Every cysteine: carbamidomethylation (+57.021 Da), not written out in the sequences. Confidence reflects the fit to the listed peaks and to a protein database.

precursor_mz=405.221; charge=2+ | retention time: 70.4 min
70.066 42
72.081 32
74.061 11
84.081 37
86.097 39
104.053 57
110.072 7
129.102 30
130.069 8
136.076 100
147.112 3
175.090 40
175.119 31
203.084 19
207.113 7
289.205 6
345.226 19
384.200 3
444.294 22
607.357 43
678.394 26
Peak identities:
72.081	imm V
104.053	imm M
136.076	imm Y
175.090	a2+
175.119	y1+
203.084	b2+
345.226	y3+
444.294	y4+
607.357	y5+
678.394	y6+
Interpretation: MAYVVAR (confidence 0.99)
Modified residues: none
Chemical formula: C36H60N10O9S
Matched intensity: 67%
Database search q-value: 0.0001
Residues the ladder does not order: V5-A6

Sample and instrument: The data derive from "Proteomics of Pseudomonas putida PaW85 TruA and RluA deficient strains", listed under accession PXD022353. The analysed material came from Pseudomonas putida KT2440. Sample conditions: strain: PaW85 (KT2440 isogenic); material: whole cells; genotype: truA deletion; medium: M9 glucose + casamino acids; time: mid-log phase. The peptides come from proteins digested with trypsin. The instrument used was LTQ Orbitrap XL.